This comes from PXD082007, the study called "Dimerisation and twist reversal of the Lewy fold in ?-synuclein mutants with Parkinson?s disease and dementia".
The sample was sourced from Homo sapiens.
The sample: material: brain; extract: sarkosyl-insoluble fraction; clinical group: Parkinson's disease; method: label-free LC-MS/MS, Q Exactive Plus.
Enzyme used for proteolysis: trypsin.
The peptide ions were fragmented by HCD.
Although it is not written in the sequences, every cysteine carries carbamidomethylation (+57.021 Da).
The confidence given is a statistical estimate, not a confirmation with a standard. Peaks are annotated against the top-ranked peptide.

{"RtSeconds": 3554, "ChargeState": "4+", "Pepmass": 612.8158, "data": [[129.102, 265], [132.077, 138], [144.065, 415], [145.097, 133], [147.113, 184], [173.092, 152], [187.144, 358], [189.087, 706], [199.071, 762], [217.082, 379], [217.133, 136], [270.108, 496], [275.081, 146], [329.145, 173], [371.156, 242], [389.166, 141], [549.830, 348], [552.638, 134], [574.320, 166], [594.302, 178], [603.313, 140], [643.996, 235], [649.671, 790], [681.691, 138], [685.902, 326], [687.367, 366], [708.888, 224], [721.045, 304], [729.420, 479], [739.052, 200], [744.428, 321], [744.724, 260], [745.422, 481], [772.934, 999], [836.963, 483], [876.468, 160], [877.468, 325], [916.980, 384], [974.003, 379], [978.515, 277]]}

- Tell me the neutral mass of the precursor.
  2447.234 Da, obtained as 4 × (m/z − 1.00728).

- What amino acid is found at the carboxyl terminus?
  Lysine, K.

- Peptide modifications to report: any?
  No reportable modification.

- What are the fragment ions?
  y14^2 = 772.934, y17^3 = 649.671, b2-H2O = 199.071, a2 = 189.087, b3-H2O = 270.108, y15^2 = 836.963, y13^2 = 729.420, y16^2 = 916.980, y17^2 = 974.003, b2 = 217.082, y18^3 = 687.367, y9^2 = 549.830, y12^2 = 685.902, y19^3 = 721.045, y1-H2O = 129.102, y20^3 = 744.724, b4-H2O = 371.156, y1 = 147.113, internal TA = 173.092, internal NC = 275.081, b4 = 389.166, internal TA-CO = 145.097

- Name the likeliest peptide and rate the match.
  DTATLNCQSSGSKPAARLTWRK
ID confidence: 99%

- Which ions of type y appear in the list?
  y1, y9, y12, y13, y14, y15, y16, y17, y18, y19 and y20.

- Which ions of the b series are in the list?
  b2 and b4.

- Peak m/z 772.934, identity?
  Peak m/z 772.934 -> y14^2: the last 14 residues (SSGSKPAARLTWRK), charge 2+.

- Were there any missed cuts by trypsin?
  2, on the C-terminal side of R17 and R21.